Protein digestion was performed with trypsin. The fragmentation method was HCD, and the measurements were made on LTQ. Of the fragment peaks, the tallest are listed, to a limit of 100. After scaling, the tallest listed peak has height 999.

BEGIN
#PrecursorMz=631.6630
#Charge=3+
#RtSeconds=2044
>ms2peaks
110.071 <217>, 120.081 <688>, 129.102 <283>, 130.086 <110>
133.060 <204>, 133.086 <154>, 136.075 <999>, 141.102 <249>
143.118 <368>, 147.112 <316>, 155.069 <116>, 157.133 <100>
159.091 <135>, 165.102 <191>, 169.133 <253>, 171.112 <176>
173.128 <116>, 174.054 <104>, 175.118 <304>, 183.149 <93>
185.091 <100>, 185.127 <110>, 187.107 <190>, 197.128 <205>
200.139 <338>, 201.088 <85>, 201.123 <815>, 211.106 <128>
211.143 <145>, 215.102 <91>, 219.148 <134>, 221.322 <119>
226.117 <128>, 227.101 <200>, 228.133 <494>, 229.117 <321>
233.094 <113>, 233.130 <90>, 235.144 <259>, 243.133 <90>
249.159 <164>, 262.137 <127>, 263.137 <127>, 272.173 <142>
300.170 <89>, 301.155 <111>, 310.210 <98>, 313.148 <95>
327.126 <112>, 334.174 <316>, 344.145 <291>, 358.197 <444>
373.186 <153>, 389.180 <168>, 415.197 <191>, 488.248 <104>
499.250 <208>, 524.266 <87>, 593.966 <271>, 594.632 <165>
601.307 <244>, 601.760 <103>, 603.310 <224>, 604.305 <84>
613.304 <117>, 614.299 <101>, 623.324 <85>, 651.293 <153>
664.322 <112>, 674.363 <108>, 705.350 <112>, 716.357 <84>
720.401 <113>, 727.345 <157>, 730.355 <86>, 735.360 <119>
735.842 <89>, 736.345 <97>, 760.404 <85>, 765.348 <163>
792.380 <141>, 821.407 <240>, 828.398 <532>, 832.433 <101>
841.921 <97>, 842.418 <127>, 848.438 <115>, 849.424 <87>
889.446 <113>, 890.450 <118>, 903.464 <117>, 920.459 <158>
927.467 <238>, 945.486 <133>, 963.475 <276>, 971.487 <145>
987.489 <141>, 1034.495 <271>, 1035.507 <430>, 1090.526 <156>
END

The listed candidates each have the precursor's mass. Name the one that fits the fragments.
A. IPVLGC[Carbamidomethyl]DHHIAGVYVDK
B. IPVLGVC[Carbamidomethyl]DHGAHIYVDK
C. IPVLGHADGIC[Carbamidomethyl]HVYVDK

C, peptide IPVLGHADGIC[Carbamidomethyl]HVYVDK. Count the b and y ions that match: 9 for A, 9 for B and 11 for C.

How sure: secure, 99%
Ion assignments: 110.071 (imm H), 129.102 (y1-H2O), 130.086 (y1-NH3), 136.075 (imm Y), 147.112 (y1), 183.149 (a2), 211.143 (b2), 262.137 (y2), 310.210 (b3), 524.266 (y4), 593.966 (y16³⁺), 623.324 (y5), 735.842 (y13²⁺), 736.345 (y13²⁺ M+1), 760.404 (y6), 792.380 (y14²⁺), 841.921 (y15²⁺), 842.418 (y15²⁺ M+1), 890.450 (y16²⁺), 1090.526 (y9)
Probably mixed in: LWDLATGETTR [z=2] - 175.118 (y1), 300.170 (b2), 415.197 (b3), 664.322 (y6), 735.360 (y7), 848.438 (y8)